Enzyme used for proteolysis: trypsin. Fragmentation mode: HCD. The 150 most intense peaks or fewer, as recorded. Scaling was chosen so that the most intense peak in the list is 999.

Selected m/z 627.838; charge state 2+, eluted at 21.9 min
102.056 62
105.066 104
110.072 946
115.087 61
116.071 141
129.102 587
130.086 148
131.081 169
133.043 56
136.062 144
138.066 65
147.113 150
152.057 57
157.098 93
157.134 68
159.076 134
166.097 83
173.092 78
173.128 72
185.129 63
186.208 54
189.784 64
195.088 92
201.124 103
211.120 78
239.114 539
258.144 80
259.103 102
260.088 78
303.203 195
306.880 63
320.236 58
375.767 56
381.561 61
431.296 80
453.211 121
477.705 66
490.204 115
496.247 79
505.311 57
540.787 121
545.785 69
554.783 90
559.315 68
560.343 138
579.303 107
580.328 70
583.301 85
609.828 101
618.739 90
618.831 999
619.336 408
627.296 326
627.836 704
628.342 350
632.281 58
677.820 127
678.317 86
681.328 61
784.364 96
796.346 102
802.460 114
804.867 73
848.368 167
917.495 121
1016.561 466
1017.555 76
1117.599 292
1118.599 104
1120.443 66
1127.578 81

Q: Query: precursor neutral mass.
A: 1253.661 Da, which is the difference m/z − 1.00728 multiplied by 2.

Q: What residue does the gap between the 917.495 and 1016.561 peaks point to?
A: The gap amounts to 99.066; the matching residue is valine (V) at residue mass 99.068.

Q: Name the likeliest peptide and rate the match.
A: HTVDIEEKGVK (prob. 0.99)

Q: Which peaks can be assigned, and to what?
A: y1 = 147.11, y3 = 303.20, y4 = 431.30, y5 = 560.34, y7 = 802.46, y8 = 917.50, y9 = 1016.56, y10 = 1117.60, y10^2 = 559.32, b2 = 239.11, b4 = 453.21, b10^2 = 554.78, y1-18 = 129.10, y1-17 = 130.09, b9-18^2 = 496.25, b10-18^2 = 545.79, a2 = 211.12, precursor-18^2 = 618.83, precursor^2 = 627.84, internal GV = 157.10, internal TV-28 = 173.13, internal TV = 201.12, internal EK = 258.14, Imm-E = 102.06, Imm-H = 110.07, precursor-18^2 iso1 = 619.34, precursor^2 iso1 = 628.34, y10 iso1 = 1118.60

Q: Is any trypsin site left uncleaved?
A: 1 found, after K8.

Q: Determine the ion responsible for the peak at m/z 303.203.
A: m/z 303.203 is due to y3, that is, the last 3 residues (GVK), charge 1+.

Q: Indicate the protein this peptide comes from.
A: Septin-5 (SEPTIN5, Q99719), residues 91 to 101.

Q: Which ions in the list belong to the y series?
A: y1, y3, y4, y5, y7, y8, y9 and y10.